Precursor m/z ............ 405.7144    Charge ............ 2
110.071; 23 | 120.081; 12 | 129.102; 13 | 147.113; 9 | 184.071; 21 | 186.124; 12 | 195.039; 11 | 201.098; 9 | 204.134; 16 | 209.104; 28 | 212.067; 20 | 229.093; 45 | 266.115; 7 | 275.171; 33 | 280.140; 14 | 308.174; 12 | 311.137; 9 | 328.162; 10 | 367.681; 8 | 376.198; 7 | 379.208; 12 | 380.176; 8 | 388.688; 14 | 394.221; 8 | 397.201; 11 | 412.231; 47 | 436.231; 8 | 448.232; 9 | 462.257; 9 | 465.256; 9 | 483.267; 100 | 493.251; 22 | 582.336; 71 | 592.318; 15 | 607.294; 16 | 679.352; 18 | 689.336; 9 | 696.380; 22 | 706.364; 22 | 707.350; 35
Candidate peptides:
1) NNVAHAGK (confident, 99%)
Modifications: none; Calculated mass: 809.4144 Da; Mass error: -0.2 ppm; Share of listed intensity explained: 71%; Cleavages seen: 7 of 7; Protein: 4-aminobutyrate aminotransferase, mitochondrial (Abat, P50554); Residues: 406-413; Organism: Rattus norvegicus; Measured neutral mass: 809.414 Da; Peptide ends: one end was not made by the enzyme
Marked peaks: {"110.071": "imm. H", "129.102": "y1-H2O", "147.113": "y1", "186.124": "y2-H2O", "201.098": "a2", "204.134": "y2", "209.104": "internal AH", "212.067": "b2-NH3", "229.093": "b2", "275.171": "y3", "280.140": "internal AHA", "308.174": "internal VAH", "311.137": "b3-NH3", "328.162": "b3", "379.208": "internal VAHA", "394.221": "y4-H2O", "397.201": "parent-NH3(2+)", "412.231": "y4", "483.267": "y5", "582.336": "y6", "607.294": "b6", "679.352": "y7-NH3", "696.380": "y7"}

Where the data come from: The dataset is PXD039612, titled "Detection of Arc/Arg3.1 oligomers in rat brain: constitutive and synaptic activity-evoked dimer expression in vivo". This one is from Rattus norvegicus. Enzyme: trypsin. Measured on Orbitrap Exploris 480 (HCD).